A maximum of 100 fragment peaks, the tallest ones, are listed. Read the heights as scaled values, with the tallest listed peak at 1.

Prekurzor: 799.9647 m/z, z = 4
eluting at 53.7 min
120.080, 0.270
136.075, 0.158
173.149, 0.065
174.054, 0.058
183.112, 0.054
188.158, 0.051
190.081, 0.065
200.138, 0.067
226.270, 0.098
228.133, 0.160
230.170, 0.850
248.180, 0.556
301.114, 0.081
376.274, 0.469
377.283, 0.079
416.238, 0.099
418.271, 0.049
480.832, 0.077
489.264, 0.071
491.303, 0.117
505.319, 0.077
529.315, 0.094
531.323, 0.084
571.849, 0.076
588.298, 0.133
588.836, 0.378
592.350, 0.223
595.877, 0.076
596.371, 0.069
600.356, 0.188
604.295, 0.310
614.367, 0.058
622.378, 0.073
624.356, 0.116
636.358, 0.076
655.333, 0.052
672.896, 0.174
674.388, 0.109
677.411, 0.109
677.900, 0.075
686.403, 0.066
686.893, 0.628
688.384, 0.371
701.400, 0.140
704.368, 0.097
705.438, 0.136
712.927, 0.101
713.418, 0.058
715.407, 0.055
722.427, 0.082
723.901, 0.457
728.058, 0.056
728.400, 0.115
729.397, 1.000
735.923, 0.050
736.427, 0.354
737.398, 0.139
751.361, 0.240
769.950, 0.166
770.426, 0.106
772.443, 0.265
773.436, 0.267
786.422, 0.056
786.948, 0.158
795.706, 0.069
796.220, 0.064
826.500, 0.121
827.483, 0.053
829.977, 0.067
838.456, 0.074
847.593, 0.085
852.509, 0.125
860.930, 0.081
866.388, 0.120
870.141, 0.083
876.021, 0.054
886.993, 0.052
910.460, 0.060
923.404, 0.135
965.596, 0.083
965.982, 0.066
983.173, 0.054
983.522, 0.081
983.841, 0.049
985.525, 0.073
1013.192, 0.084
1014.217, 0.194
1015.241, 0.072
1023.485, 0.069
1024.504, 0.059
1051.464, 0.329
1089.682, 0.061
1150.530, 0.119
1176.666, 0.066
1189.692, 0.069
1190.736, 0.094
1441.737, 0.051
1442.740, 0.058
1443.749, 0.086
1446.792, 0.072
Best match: (+229.16)-FK(+229.16)TPEDAQAVINAYTEINK(+229.16)K(+229.16)
Assignment confidence: 99%
Formula: C134[13C]16H242N30[15N]4O41 | Mass error: -0.6 ppm | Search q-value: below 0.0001 | Organism: Homo sapiens | Neutral mass: 3195.830 Da
Marked peaks:
120.08: imm. F
136.08: imm. Y
230.17: tag ion
376.27: y1
418.27: b3++
480.83: y4++
531.32: b5++
588.84: b6++
595.88: y6++
624.36: b7++
674.39: y14+++
677.41: y7++
688.38: b8++
712.93: y8++
723.90: b9++
769.95: y9++
773.44: b10++
795.71: parent-NH3++++
826.50: y10++
829.98: b11++
876.02: y11++
886.99: b12++
1176.67: b6
1190.74: y6
1446.79: b9

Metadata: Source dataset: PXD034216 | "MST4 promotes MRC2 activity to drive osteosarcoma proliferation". Derived from Homo sapiens. Experimental condition: strain: SaOS-2; material: osteosarcoma cells; tmt mix: MST4 overexpression and empty vector control, three replicates each. The proteins underwent trypsin digestion. Spectra from Orbitrap Fusion, fragmentation method HCD.